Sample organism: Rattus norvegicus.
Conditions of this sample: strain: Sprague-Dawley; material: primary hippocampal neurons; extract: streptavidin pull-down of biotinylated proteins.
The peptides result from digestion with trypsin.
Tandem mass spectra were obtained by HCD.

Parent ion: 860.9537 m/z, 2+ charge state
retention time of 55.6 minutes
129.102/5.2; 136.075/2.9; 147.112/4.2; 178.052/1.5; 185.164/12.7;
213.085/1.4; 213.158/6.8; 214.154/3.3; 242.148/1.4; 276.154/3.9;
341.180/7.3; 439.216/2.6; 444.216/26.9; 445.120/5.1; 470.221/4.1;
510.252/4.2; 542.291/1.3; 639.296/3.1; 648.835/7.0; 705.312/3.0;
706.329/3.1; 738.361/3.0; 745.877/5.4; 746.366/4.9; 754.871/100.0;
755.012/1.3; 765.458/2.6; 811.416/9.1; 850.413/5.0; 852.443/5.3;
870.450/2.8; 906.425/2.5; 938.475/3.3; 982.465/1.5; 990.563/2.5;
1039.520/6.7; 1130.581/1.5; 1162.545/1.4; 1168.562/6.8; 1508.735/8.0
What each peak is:
147.11  y1
276.15  y2
439.22  y3
510.25  y4
639.30  y5
738.36  y6
938.48  y8
1039.52  y9
1168.56  y10
648.84  y11(2+)
1508.74  y13
754.87  y13(2+)
811.42  y14(2+)
213.16  b2
870.45  b8
129.10  y1-H2O
746.37  y13-NH3(2+)
185.16  a2
852.44  precursor-NH3(2+)
213.09  int. PD
341.18  int. PDK
470.22  int. PDKE
136.08  imm. Y
First choice: VLPDKETSLVEAYEK
Estimated probability: 99%
Modifications: none; Intensity explained: 76%; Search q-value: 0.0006; Protein match: Dihydropyrimidinase-related protein 5 (Dpysl5, Q9JHU0); Neutral mass: 1719.893 Da; Cleavage: one end was not made by the enzyme; Stretches of unproven order: P3-D4